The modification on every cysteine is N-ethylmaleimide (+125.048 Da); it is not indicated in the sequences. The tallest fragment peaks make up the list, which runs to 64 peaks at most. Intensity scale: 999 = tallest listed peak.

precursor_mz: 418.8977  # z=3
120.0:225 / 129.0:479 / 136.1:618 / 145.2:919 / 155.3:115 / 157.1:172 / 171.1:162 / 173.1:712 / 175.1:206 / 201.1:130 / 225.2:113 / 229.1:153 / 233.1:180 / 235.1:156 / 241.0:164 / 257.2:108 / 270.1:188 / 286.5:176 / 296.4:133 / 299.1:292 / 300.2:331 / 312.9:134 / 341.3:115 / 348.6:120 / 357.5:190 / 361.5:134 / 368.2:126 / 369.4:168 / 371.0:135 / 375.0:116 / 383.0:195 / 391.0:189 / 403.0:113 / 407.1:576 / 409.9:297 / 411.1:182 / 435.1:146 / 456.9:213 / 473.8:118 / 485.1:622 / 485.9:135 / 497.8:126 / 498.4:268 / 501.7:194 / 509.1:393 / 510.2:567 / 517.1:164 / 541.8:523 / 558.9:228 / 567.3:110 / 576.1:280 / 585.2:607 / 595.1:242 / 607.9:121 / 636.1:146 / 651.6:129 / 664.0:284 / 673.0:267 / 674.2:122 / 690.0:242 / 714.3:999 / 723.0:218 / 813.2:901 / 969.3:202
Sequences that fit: {"TAIGVVESSHVR": "near certain"}
Chemical formula: C53H91N17O18; Theoretical neutral mass: 1253.6728 Da; Backbone bonds with an ion: 8 of 11; Measured neutral mass: 1253.671 Da
Peak assignments: y6 714.3, a2 145.2, y7 813.2, b2 173.1, y9^2 485.1, y5 585.2, y7^2 407.1, y10^2 541.8, y4 498.4, y8^2 456.9, y1 175.1, y9 969.3, y1-H2O 157.1, y5-H2O 567.3, y2-NH3 257.2

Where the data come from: Enzyme used for proteolysis: trypsin. Spectra were acquired by HCD fragmentation; the instrument was Orbitrap Fusion Lumos. MS2 resolution: low (0.5 m/z tolerance).